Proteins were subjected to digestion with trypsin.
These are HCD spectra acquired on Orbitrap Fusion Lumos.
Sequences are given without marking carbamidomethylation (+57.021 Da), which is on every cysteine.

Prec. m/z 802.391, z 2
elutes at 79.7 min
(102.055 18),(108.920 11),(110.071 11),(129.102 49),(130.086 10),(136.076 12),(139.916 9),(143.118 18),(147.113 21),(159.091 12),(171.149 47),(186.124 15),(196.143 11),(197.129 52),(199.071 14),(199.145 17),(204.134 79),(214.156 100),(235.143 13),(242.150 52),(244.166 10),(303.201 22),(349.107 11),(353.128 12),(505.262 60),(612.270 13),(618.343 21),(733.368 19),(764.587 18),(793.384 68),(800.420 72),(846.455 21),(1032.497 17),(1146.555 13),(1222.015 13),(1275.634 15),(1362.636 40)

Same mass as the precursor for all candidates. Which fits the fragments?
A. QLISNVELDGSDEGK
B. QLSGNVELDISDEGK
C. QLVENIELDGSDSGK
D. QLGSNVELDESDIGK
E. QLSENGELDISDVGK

Best fit: E

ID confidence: 99%
Ions assigned: 102.055 (imm E), 129.102 (y1-H2O), 130.086 (y1-NH3), 147.113 (y1), 186.124 (y2-H2O), 204.134 (y2), 214.156 (a2), 242.150 (b2), 303.201 (y3), 505.262 (y5), 612.270 (b6-NH3), 618.343 (y6), 733.368 (y7), 793.384 (prec-H2O++), 846.455 (y8), 1146.555 (y11), 1362.636 (y13)